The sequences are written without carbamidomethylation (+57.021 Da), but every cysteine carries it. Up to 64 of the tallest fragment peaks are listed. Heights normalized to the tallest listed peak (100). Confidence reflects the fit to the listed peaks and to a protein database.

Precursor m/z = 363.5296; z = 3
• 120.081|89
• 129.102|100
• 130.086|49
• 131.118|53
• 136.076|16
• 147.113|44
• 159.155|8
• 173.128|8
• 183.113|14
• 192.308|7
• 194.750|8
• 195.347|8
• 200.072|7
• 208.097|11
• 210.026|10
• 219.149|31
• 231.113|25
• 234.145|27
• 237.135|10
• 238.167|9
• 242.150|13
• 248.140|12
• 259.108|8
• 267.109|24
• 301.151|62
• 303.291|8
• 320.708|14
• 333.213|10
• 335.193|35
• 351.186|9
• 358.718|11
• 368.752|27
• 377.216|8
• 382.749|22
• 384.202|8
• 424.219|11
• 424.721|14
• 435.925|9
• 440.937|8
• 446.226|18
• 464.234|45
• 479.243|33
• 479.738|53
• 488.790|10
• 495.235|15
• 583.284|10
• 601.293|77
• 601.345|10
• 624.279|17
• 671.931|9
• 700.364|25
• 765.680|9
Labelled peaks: 120.081 imm(F); 129.102 y1-H2O; 130.086 y1-NH3; 147.113 y1; 234.145 y2; 237.135 int(VH); 242.150 b2; 267.109 int(HE); 301.151 y5(2+); 335.193 y3; 384.202 int(FVH); 424.219 y7(2+); 446.226 y4-H2O; 464.234 y4; 479.243 y8-H2O(2+); 479.738 y8-NH3(2+); 583.284 y5-H2O; 601.293 y5; 700.364 y6
Best hit: LQFVHETSK - 99%
Monoisotopic mass: 1087.5662 Da | Error: +0.7 ppm | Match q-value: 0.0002 | Observed mass: 1087.567 Da

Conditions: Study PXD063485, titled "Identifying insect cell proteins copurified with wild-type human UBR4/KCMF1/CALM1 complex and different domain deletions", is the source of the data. The sample comes from Trichoplusia ni. Sample conditions: strain: High Five cells; material: purified recombinant human UBR4/KCMF1/CALM1 complex with copurified insect proteins; extract: HisTrap affinity and size-exclusion purification. Proteins were digested with trypsin. Spectra from Orbitrap Exploris 480, fragmentation method HCD.